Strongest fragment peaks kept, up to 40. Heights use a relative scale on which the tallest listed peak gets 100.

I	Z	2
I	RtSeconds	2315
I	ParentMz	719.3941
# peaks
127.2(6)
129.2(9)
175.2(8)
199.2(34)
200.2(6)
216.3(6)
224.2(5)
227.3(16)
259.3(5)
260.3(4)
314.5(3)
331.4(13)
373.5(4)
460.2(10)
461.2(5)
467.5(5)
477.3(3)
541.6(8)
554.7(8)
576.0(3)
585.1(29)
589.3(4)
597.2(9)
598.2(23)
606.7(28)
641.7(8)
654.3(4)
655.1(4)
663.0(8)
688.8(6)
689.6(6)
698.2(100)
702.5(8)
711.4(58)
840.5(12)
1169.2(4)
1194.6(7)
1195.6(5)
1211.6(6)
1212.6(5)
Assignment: IISK(carb)IENHEGVR, probability 0.90
Backbone bonds with an ion: 9 of 11
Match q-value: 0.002
Protein: Pyruvate kinase PKM (Pkm, P52480)
Protein positions: 267-278
Neutral mass: 1436.774 Da
Residues whose order the peaks leave open: S3-K4, G10-V11
Fragment annotation:
y_1: 175.2
a_2: 199.2
b_2: 227.3
y_3: 331.4
y_4: 460.2
b_4-H2O: 467.5
y_8(2+): 477.3
y_5: 597.2
b_5: 598.2
y_10(2+): 606.7
y_11(2+): 663.0
y_6: 711.4
y_7: 840.5
y_10-NH3: 1194.6
y_10-NH3 M+1: 1195.6
y_10: 1211.6
y_10 M+1: 1212.6

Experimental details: Sample origin: Mus musculus. Sample details: material: retina; genotype: RhoP23H/WT heterozygous; health: retinitis pigmentosa model (autosomal dominant). The protease here was trypsin. Fragmentation: HCD; instrument: Orbitrap Fusion Lumos. Expect fragment mass errors of up to 0.5 m/z.